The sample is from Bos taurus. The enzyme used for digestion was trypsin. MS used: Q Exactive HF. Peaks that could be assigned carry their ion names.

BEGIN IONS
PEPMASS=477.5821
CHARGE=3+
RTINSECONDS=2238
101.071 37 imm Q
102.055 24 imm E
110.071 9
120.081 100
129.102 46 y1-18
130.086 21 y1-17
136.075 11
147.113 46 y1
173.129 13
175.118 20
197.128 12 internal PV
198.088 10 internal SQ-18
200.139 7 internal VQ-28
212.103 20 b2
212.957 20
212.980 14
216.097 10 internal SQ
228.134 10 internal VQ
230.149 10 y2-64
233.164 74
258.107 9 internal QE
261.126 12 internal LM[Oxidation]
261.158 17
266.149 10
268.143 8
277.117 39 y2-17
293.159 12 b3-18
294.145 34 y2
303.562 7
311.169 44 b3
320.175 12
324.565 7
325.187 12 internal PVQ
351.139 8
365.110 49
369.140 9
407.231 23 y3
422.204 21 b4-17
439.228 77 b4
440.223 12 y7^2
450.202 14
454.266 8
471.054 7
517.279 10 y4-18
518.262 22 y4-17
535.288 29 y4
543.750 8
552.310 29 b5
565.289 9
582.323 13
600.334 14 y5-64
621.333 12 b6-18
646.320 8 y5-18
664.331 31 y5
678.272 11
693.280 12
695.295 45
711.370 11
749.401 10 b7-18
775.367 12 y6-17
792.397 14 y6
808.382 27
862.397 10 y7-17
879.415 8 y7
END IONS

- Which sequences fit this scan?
  NPVQISQEQLM[Oxidation]K
Reliability: firm
Alternatives: n/a

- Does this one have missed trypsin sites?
  No missed cleavages.

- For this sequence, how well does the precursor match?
  Error +0.7 ppm vs. calculated m/z 477.5818.

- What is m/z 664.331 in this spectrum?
  For m/z 664.331, the assignment is y5: the last 5 residues (EQLMK), charge 1+.

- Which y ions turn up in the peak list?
  y1, y2, y3, y4, y5, y6 and y7.